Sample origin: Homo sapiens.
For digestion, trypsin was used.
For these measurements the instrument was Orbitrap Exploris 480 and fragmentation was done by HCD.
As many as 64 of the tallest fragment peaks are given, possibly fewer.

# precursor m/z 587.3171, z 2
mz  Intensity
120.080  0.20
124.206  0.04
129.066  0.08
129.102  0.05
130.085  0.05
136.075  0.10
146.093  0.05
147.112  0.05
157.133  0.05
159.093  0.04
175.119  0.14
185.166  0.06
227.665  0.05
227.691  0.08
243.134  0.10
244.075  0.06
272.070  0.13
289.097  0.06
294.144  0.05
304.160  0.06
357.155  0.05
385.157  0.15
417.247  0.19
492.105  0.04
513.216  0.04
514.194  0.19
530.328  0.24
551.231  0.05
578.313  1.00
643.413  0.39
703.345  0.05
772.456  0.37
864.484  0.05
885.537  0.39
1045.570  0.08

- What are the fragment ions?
  175.119  y1
304.160  y2
417.247  y3
530.328  y4
643.413  y5
772.456  y6
885.537  y7
1045.570  y8
289.097  b2
272.070  b2-NH3
385.157  b3-NH3
513.216  b4-H2O
514.194  b4-NH3
578.313  p-H2O++
243.134  int LE

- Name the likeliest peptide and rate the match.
  QC[+57.0215]LELLLER
Match probability: 99%